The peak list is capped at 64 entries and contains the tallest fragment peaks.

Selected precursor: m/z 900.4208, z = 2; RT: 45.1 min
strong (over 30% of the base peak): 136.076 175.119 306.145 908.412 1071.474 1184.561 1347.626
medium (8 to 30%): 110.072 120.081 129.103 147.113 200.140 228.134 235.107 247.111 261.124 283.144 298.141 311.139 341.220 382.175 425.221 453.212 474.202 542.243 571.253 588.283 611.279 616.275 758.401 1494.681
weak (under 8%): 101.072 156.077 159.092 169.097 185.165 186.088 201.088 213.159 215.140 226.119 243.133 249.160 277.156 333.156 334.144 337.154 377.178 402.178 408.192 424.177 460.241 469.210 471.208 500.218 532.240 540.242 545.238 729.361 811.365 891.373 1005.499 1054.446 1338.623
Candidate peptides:
* AAYFYIYPAEAYSDR (99%)
Chemical formula: C86H114N18O25; Calculated monoisotopic mass: 1798.8203 Da; Precursor mass error: +3.8 ppm; Intensity explained: 75%; Bonds covered: 10 of 14; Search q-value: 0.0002; Measured neutral mass: 1798.827 Da; Order not shown by the fragments: A1-Y3, A9-E10, S13-D14
Assigned peaks:
y8: 908.412
imm. Y: 136.076
y9: 1071.474
y10: 1184.561
b3: 306.145
y1: 175.119
y11: 1347.626
int. YF: 311.139
imm. F: 120.081
b4: 453.212
int. YF-CO: 283.144
int. AYF: 382.175
y5: 611.279
int. YP: 261.124
a4: 425.221
int. YFY: 474.202
b5: 616.275
a5: 588.283
y12: 1494.681
int. AY: 235.107
int. PAE: 298.141
int. YI: 277.156
int. AYFY: 545.238
int. AE: 201.088
b6: 729.361
int. YI-CO: 249.160
int. PA: 169.097
y9-NH3: 1054.446
y3: 377.178
y7: 811.365
y4: 540.242
int. PAEAY: 532.240

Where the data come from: The peptides come from proteins digested with trypsin. Run on Q Exactive.